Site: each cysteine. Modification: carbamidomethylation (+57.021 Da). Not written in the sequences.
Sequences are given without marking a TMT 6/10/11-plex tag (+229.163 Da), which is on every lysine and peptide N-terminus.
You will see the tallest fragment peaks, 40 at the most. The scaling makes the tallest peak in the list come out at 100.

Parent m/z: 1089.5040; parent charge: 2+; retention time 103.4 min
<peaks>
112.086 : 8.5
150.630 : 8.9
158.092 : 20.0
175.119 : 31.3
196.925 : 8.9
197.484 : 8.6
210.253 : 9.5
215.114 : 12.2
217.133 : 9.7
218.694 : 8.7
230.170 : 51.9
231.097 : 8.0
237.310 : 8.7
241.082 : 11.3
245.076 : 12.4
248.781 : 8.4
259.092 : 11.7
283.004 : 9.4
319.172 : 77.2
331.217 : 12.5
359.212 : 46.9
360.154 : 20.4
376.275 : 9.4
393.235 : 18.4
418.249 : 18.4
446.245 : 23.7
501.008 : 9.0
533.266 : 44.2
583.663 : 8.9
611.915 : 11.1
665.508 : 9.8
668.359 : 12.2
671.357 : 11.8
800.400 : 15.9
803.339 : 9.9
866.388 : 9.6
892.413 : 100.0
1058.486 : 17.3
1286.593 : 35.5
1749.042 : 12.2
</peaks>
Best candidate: ESPQEEEIDPFDVDSGR [99%]
Mods: only the fixed ones
Formula: C89[13C]4H141N22[15N]O37
Calculated monoisotopic mass: 2176.9963 Da
Share of listed intensity explained: 74%
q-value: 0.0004
Observed mass: 2176.993 Da
Residues the ladder does not order: P3-Q4, I8-D9, P10-D12, V13-D14, S15-G16
Fragment annotation:
m/z 112.086: immonium R-NH3
m/z 158.092: y1-NH3
m/z 175.119: y1
m/z 215.114: y2-NH3
m/z 230.170: whole tag
m/z 231.097: int. EE-CO
m/z 241.082: int. EE-H2O
m/z 259.092: int. EE
m/z 319.172: y3
m/z 331.217: a1
m/z 359.212: b1
m/z 360.154: int. DPF
m/z 418.249: a2
m/z 446.245: b2
m/z 533.266: y5
m/z 671.357: b4
m/z 800.400: b5
m/z 892.413: y8
m/z 1058.486: b7
m/z 1286.593: b9

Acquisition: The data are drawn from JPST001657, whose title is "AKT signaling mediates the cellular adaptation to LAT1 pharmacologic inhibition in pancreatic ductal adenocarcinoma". The sample analysed here came from Homo sapiens. Sample details: strain: MIA PaCa-2; material: cells. Protein digestion was performed with trypsin. Note that the instrument was Q Exactive.